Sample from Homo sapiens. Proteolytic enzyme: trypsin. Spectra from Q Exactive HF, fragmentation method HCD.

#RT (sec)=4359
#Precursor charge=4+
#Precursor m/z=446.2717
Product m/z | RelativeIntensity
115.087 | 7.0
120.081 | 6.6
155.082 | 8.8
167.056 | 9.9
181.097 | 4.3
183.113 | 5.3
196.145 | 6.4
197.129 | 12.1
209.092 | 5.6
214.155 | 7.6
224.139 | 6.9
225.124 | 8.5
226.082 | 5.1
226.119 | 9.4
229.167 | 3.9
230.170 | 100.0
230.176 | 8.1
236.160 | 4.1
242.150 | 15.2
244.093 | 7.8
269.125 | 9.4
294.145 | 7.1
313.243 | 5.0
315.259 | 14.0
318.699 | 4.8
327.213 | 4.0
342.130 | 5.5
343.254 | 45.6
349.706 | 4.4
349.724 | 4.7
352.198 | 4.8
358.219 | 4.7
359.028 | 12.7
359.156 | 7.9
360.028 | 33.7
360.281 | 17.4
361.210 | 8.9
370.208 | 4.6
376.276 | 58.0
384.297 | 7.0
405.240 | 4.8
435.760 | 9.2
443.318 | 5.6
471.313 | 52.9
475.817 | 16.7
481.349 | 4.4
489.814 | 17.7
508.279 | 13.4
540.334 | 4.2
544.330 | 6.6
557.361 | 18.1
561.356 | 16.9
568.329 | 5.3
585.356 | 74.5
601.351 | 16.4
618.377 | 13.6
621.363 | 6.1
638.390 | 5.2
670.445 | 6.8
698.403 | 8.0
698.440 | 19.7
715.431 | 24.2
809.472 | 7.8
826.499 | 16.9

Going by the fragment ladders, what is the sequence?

The 4+ precursor at m/z 446.2717 corresponds to a neutral mass of 1781.058 Da.

y-ion series, C-terminus onward, starting at 19.018 (water plus a proton):
y1 376.276: +357.258 = K(+229.16)
y3 561.356: +185.080 = maybe A + N, or G + Q; order not shown
y4 618.377: +57.021 = G
y5 715.431: +97.054 = P
Subtract the last y ion from the whole peptide (MH+): 1066.63 = an unread stretch

b series from the N-terminal end, starting value H+ (1.007):
b1 343.254: +342.247 = L/I with the terminal +229.16
b2 471.313: +128.059 = Q
b3 585.356: +114.043 = N
b4 698.440: +113.084 = L/I
b5 826.499: +128.059 = Q

b 826.499 plus y 715.431 differs from the neutral mass plus two protons by 241.14 = maybe L/I + Q; order not shown

The steps fix [TMT6plex]-LQNLQ[241.14 Da]PG[185.080 Da]K[TMT6plex], where a mass stands for residues that they leave open. Read L as L or I.

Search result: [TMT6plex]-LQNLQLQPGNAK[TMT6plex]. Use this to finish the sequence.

- LQ: calculated 241.143, observed 241.14
- NA: calculated 185.080, observed 185.080
Its calculated mass is 1781.057 Da, and the precursor gives 1781.058.

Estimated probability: 0.99
Ion assignments:
mz,ion
376.276,y1
561.356,y3
618.377,y4
715.431,y5
358.219,y5²⁺
343.254,b1
471.313,b2
585.356,b3
698.440,b4
826.499,b5
544.330,y3-NH3
601.351,y4-NH3
698.403,y5-NH3
349.706,y5-NH3²⁺
568.329,b3-NH3
809.472,b5-NH3
315.259,a1
443.318,a2
557.361,a3
670.445,a4
155.082,PG internal
214.155,LQ-CO internal
226.119,QP internal
242.150,LQ internal
269.125,PGN internal
370.208,QLQ internal
230.170,intact tag